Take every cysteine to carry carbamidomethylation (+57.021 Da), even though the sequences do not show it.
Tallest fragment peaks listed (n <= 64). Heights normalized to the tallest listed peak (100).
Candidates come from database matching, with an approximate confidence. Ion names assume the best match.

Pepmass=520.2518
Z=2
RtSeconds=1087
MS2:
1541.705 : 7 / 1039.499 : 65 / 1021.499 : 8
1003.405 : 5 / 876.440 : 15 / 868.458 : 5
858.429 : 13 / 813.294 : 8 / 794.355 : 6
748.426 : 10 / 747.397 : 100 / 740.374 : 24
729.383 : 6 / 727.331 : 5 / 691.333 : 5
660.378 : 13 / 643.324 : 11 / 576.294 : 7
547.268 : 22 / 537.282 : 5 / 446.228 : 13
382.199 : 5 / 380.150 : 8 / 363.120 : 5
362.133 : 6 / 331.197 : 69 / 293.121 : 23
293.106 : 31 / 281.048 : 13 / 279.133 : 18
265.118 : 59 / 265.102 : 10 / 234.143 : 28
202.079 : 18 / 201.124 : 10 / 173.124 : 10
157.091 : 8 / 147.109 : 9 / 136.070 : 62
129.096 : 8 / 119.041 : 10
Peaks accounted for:
234.143: y2
331.197: y3
446.228: y4
547.268: y5
747.397: y7
876.440: y8
293.121: b2
380.150: b3
643.324: y6-NH3
729.383: y7-H2O
858.429: y8-H2O
362.133: b3-H2O
265.118: a2
1039.499: precursor
201.124: int SL
Suggested sequence: YESLTDPSK 99%
Bonds covered: 7 of 8
Order taken from the database: S8-K9

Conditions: Taxon: Mus musculus. The study profiles the extracellular matrix proteome of mouse molar periodontal ligament and how it changes under mechanical loading. Orthodontic tooth movement was induced with a coil spring for 14 days, the contralateral molar served as control, and the mesial (compression) and distal (tension) sides of the ligament were laser-microdissected and analysed separately. PFA-fixed, EDTA-decalcified cryosections, laser microdissection; SDS extraction, in-gel trypsin digestion; nanoLC C18 40-min gradient on TripleTOF 5600+, data-dependent acquisition, triplicate injections; Mascot search, spectral counting. Cleaved with trypsin. The peptides were measured on TripleTOF 5600.